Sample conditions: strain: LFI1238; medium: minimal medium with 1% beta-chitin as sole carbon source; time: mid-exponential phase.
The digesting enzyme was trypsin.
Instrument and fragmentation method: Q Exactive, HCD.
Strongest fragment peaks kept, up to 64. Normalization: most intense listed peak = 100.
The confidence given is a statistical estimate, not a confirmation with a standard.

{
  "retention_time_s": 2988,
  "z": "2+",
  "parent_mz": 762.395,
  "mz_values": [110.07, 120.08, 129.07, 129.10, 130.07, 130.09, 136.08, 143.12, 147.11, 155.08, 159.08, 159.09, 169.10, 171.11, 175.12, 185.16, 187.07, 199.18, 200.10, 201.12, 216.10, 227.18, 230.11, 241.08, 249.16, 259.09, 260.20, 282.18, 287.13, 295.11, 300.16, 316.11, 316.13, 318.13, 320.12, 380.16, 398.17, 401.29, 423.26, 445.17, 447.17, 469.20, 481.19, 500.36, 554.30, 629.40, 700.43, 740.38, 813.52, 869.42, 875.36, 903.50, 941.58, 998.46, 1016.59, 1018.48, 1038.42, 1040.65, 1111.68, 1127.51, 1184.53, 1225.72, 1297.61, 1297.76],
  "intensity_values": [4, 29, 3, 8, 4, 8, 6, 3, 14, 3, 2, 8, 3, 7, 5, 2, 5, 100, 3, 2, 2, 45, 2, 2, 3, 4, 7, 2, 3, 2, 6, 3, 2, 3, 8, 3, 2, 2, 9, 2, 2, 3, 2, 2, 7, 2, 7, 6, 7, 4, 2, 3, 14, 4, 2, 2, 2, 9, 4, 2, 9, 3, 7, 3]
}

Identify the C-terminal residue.
Lysine, K.

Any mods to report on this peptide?
No reportable modification.

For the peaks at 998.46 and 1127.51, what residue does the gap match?
Gap 129.05: glutamate (E), residue mass 129.04.

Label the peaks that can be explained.
* 147.11 = y1 +K
* 260.20 = y2 +I
* 423.26 = y3 +Y
* 554.30 = y4 +M
* 740.38 = y5 +W
* 869.42 = y6 +E
* 998.46 = y7 +E
* 1127.51 = y8 +E
* 1184.53 = y9 +G
* 1297.61 = y10 +L
* 227.18 = b2 +LI
* 129.10 = y1-H2O
* 130.09 = y1-NH3
* 199.18 = a2
* 143.12 = internal-LG-CO
* 159.08 = internal-GE-CO
* 171.11 = internal-LG
* 187.07 = internal-GE
* 241.08 = internal-EE-H2O
* 259.09 = internal-EE
* 295.11 = internal-MY
* 300.16 = internal-LGE
* 316.11 = internal-GEE
* 316.13 = internal-EW
* 318.13 = internal-WM
* 445.17 = internal-EEW
* 447.17 = internal-EWM
* 481.19 = internal-WMY
* 136.08 = immonium Y
* 159.09 = immonium W

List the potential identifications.
LILGEEEWMYIK
Probability correct: 99%

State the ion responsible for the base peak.
The signal at m/z 199.18 is annotated a2: the first 2 residues (LI), charge 1+, minus CO.

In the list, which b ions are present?
b2.

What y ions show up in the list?
y1, y2, y3, y4, y5, y6, y7, y8, y9 and y10.

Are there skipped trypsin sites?
It has none.